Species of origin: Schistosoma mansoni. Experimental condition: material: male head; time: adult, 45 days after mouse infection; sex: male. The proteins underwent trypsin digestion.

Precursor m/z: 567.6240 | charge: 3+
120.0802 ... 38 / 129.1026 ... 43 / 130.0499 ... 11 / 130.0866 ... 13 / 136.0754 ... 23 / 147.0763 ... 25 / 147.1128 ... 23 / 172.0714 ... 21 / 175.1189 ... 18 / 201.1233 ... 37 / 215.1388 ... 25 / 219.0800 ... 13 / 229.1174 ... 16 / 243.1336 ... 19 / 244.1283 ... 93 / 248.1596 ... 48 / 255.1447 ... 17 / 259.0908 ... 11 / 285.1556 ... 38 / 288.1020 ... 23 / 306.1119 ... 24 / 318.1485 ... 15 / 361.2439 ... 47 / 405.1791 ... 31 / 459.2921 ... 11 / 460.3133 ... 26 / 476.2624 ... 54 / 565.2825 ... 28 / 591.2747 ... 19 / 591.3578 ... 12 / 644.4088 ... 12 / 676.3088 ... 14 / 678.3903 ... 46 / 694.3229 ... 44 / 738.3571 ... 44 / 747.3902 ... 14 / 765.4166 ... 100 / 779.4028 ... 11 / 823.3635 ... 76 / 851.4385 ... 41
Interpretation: KMFSAEEISSMVLTK
Probability correct: 99%
Modified residues: none; Elemental formula: C74H125N17O24S2; Calculated monoisotopic mass: 1699.8525 Da; Error: -1.4 ppm; Share of listed intensity explained: 62%; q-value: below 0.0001; Observed mass: 1699.850 Da; Residues the ladder does not order: K1-A5
Fragment assignments: imm(F) 120.0802, y1-H2O 129.1026, y1-NH3 130.0866, y1 147.1128, internal-IS 201.1233, internal-LT 215.1388, internal-SM 219.0800, internal-EI 243.1336, y2 248.1596, internal-EE 259.0908, internal-SSM-H2O 288.1020, internal-SSM 306.1119, internal-SMV 318.1485, y3 361.2439, internal-SSMV 405.1791, y4 460.3133, b5 565.2825, y5 591.3578, b6-H2O 676.3088, y6 678.3903, b6 694.3229, y7 765.4166, b7 823.3635